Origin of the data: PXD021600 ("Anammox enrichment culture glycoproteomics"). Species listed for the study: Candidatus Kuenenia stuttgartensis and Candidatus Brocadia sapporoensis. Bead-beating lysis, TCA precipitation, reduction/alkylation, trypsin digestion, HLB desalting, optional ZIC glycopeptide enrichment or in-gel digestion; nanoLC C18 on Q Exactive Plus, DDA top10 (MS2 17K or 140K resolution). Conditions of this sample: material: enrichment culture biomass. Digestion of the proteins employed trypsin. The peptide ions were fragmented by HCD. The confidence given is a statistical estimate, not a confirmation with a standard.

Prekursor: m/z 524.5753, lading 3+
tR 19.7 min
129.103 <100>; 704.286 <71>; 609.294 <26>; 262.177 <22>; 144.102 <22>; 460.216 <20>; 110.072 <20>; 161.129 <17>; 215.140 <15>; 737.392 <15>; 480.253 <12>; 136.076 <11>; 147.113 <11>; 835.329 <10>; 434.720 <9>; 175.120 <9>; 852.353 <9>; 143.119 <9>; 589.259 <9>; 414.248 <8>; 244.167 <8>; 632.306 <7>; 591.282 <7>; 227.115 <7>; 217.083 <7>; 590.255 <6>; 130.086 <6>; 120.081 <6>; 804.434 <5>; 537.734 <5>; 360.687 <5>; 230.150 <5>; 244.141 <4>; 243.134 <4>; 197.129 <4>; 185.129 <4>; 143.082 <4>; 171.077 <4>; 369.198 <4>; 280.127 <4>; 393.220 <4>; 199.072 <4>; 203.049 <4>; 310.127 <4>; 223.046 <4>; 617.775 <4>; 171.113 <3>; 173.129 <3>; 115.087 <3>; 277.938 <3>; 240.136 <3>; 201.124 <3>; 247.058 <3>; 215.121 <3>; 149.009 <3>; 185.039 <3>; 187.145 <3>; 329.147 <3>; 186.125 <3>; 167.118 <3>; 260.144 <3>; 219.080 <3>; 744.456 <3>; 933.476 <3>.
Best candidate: no reliable match
Neutral mass: 1570.704 Da